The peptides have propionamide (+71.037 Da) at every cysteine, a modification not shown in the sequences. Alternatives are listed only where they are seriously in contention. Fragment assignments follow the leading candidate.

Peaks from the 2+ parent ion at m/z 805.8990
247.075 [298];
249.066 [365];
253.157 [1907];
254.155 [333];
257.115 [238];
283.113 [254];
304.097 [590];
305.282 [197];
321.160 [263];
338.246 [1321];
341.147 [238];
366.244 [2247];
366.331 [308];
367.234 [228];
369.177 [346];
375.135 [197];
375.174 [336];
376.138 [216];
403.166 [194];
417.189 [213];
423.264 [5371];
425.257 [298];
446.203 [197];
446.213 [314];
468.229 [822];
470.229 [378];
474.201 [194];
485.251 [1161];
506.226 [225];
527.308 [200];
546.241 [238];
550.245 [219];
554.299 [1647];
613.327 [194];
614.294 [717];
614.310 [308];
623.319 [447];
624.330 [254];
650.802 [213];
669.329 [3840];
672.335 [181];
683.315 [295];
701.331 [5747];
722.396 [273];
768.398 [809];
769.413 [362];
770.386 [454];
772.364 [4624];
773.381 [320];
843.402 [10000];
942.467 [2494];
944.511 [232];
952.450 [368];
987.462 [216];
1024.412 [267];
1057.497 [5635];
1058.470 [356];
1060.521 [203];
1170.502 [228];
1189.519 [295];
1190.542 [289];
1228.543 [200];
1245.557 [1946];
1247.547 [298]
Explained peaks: no ion series assigned
Proposed peptides: unassigned
Precursor neutral mass: 1609.783 Da

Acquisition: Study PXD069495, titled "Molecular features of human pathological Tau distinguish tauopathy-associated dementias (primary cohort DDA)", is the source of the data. The sample was sourced from Homo sapiens. Sample details: material: cerebral cortex; clinical group: Alzheimer disease; extract: sarkosyl-insoluble fraction. The proteins underwent trypsin digestion. The peptides were measured on timsTOF Pro.